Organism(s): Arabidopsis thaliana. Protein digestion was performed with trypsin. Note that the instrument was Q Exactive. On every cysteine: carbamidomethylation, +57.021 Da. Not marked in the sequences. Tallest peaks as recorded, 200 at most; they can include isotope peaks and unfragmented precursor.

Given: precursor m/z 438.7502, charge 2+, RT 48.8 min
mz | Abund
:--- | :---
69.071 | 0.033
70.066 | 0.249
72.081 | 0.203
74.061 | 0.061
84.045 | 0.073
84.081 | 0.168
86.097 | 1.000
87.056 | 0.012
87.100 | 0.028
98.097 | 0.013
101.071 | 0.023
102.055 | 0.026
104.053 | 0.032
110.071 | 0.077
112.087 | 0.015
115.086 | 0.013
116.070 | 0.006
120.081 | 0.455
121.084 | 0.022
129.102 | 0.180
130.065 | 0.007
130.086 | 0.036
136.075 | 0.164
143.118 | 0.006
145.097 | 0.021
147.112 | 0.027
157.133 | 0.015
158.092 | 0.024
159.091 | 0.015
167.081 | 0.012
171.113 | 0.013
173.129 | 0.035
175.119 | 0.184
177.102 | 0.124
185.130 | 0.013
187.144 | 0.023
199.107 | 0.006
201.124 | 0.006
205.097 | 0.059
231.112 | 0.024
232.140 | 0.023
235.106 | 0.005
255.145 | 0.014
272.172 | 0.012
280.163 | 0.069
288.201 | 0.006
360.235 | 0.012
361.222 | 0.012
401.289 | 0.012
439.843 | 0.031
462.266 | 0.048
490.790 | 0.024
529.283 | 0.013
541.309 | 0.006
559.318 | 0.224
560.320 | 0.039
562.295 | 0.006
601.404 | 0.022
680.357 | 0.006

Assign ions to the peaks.
y1 +R = 175.119; y3 +VS = 361.222; y4 +T = 462.266; y5 +P = 559.318; y5²⁺ = 280.163; b2 +GF = 205.097; y1-NH3 = 158.092; y5-H2O = 541.309; a2 = 177.102; int(PT-CO) = 171.113; int(TV-CO) = 173.129; int(PT) = 199.107; int(TV) = 201.124; imm. P = 70.066; imm. V = 72.081; imm. T = 74.061; imm. L/I = 86.097; imm. R-NH3 = 112.087; imm. F = 120.081; imm. L/I isotope = 87.100; imm. F isotope = 121.084; y5 isotope = 560.320

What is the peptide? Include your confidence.
GFIPTVSR (confidence 0.98)

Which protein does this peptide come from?
Mitochondrial uncoupling protein 5 (PUMP5, Q9SJY5), residues 282 to 289; the same sequence is also encoded elsewhere (other genes: 1).

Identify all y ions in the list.
y1, y3, y4 and y5.

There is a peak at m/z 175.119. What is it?
Peak m/z 175.119 -> y1: the last residue (R), charge 1+.

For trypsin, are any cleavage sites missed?
Zero.